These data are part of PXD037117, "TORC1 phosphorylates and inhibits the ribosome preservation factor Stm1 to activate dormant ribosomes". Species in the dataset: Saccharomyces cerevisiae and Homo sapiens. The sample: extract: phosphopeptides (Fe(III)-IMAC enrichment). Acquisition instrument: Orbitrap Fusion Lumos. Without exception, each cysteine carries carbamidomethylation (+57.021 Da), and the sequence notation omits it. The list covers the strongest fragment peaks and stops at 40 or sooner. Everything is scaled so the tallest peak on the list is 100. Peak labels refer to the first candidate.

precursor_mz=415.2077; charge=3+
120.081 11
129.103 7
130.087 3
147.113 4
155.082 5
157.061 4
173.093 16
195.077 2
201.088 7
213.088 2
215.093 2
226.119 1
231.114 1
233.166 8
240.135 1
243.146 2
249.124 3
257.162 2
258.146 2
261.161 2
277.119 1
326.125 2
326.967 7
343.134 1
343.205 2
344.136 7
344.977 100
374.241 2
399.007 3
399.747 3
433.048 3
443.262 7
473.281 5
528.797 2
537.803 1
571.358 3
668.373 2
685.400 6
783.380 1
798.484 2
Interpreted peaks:
147.113  y1
374.241  y3
783.380  y6
201.088  b2
129.103  y1-H2O
130.087  y1-NH3
257.162  y2-H2O
258.146  y2-NH3
443.262  y4-H3PO4
571.358  y5-H3PO4
685.400  y6-H3PO4
343.205  y6-H3PO4^2
798.484  y7-H3PO4
399.747  y7-H3PO4^2
473.281  y8-H3PO4^2
537.803  y9-H3PO4^2
173.093  a2
120.081  imm F
Best candidate: AEFLNKS[Phospho]VQK
Confidence in the match: almost certain
PTMs: phosphorylation on S7
Precursor neutral mass: 1242.601 Da